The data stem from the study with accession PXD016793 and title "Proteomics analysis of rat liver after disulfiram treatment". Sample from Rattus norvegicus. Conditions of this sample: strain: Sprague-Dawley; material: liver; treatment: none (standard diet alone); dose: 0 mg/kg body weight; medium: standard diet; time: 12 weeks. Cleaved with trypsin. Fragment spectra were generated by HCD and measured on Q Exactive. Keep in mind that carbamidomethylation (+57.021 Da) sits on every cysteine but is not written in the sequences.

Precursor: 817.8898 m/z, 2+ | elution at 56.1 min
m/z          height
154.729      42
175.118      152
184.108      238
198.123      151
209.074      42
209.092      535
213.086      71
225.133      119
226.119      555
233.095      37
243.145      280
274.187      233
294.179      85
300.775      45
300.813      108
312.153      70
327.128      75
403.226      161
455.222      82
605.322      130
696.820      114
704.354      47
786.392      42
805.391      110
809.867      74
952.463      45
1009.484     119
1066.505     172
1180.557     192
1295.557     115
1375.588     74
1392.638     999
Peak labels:
175.118 y1
213.086 PD internal
225.133 b2-18
226.119 b2-17
243.145 b2
274.187 y2
327.128 PDN internal
403.226 y3
455.222 b4
696.820 y13^2
704.354 y6
805.391 y7
952.463 y8
1009.484 y9
1066.505 y10
1180.557 y11
1375.588 y13-17
1392.638 y13
Top hit: NKPDNGGFTSVDEVR
Certainty: 0.99
Modified residues: none
Molecular formula: C68H107N21O26
Calculated monoisotopic mass: 1633.7696 Da
Explained intensity: 68%
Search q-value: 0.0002
Measured neutral mass: 1633.765 Da